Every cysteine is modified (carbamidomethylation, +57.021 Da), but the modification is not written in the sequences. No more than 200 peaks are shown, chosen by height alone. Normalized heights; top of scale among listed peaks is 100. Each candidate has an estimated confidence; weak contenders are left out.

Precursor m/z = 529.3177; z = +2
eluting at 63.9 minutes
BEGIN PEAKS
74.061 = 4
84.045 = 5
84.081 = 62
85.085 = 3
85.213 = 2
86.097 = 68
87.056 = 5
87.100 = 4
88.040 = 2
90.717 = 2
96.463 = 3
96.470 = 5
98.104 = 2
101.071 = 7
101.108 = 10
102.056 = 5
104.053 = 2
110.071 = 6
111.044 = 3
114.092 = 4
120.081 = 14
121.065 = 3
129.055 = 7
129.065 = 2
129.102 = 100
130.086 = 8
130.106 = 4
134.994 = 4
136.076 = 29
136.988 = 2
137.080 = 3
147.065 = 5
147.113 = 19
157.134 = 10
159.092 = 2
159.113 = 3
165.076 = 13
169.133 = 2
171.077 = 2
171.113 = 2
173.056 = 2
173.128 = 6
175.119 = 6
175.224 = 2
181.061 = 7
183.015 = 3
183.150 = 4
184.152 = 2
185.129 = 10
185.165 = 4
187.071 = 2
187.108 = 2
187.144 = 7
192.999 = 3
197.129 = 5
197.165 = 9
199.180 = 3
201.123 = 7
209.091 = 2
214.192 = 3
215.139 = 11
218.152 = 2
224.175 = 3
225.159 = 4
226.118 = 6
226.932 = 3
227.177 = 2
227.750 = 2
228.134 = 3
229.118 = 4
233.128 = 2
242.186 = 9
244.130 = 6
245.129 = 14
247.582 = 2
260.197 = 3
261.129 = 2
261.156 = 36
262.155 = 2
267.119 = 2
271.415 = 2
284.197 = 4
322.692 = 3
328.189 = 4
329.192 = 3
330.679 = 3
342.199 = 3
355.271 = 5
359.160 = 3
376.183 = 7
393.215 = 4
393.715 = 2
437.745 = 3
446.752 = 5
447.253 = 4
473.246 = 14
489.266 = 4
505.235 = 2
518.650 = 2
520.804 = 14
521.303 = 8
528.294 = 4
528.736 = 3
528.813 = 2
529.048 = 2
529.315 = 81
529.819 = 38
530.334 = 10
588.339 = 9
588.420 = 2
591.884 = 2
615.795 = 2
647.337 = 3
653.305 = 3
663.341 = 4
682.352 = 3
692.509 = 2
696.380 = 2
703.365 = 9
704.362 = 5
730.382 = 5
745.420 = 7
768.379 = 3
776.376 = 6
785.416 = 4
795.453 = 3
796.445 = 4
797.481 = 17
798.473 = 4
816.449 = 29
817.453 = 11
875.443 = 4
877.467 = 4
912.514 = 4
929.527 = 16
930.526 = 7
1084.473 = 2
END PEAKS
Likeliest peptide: KLLDVLDNK, very high, 99%
Mass error: +2.8 ppm | Matched intensity: 58% | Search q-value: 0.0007 | Source protein: Elongation factor Tu, mitochondrial (WBGene00104860, A0A2A6BAB9) | Residues: 299-307 | Protein's organism: Pristionchus pacificus | Stretches of unproven order: none
Marked peaks: 147.113 (y1); 261.156 (y2); 376.183 (y3); 489.266 (y4); 588.339 (y5); 703.365 (y6); 816.449 (y7); 929.527 (y8); 242.186 (b2); 355.271 (b3); 797.481 (b7); 129.102 (y1-H2O); 130.086 (y1-NH3); 244.130 (y2-NH3); 359.160 (y3-NH3); 912.514 (y8-NH3); 224.175 (b2-H2O); 225.159 (b2-NH3); 101.108 (a1); 214.192 (a2); 520.804 (parent-NH3++); 529.315 (parent++); 328.189 (internal LDV); 84.081 (immonium K-NH3); 86.097 (immonium L/I); 87.056 (immonium N); 88.040 (immonium D); 85.085 (immonium K-NH3 13C); 87.100 (immonium L/I 13C); 130.106 (y1-H2O 13C); 521.303 (parent-NH3++ 13C); 529.819 (parent++ 13C); 817.453 (y7 13C); 930.526 (y8 13C)

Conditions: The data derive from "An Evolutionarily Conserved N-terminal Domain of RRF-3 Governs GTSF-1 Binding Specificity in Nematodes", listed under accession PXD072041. Species listed for the study: Caenorhabditis briggsae and Pristionchus pacificus. The sample: material: whole animals (gravid adults); genotype: wild type; treatment: IgG control (rabbit IgG); time: adult; extract: immunoprecipitation. The protease here was trypsin. For these measurements the instrument was Q Exactive Plus and fragmentation was done by HCD.